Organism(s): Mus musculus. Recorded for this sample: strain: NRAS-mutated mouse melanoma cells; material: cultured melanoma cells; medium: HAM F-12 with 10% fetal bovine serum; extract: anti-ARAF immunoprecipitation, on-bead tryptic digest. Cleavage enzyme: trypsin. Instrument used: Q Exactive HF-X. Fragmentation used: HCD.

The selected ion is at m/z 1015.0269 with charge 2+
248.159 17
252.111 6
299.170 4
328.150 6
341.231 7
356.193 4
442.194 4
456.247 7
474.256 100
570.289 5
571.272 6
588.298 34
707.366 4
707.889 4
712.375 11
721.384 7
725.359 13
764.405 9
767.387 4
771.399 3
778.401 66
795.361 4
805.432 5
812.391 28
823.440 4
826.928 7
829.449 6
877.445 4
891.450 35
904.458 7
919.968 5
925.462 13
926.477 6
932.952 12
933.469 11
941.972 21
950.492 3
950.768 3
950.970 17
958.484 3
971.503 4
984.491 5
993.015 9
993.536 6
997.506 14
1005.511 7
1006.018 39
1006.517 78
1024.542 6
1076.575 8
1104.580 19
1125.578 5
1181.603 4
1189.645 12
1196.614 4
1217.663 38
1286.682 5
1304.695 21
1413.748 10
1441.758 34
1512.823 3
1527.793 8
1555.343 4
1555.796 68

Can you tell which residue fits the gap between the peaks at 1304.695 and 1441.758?
It works out to 137.063, which fits histidine (H) (residue mass 137.059).

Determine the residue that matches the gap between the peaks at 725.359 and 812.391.
The spacing comes out at 87.032. That corresponds to serine (S), residue mass 87.032.

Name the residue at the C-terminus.
Lysine (K)

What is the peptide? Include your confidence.
LARASGNYATVISHNPETK
Conf.: secure

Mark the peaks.
248.159 is y(2) | 252.111 is int(HN) | 328.150 is int(PET) | 341.231 is b(3) | 442.194 is int(NPET) | 456.247 is y(4)-H2O | 474.256 is y(4) | 570.289 is y(5)-H2O | 571.272 is y(5)-NH3 | 588.298 is y(5) | 712.375 is b(14)-H2O^2 | 721.384 is b(14)^2 | 725.359 is y(6) | 778.401 is b(15)^2 | 795.361 is y(7)-NH3 | 812.391 is y(7) | 826.928 is b(16)^2 | 891.450 is b(17)^2 | 904.458 is b(9) | 933.469 is b(18)-NH3^2 | 941.972 is b(18)^2 | 958.484 is y(18)^2 | 1005.511 is b(10) | 1006.018 is precursor-H2O^2 | 1006.517 is precursor-NH3^2 | 1024.542 is y(9) | 1104.580 is b(11) | 1217.663 is b(12) | 1286.682 is b(13)-H2O | 1304.695 is b(13) | 1441.758 is b(14) | 1527.793 is a(15) | 1555.796 is b(15)

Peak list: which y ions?
y2, y4, y5, y6, y7, y9 and y18.

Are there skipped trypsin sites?
No cut occurred after R3, so the count is 1.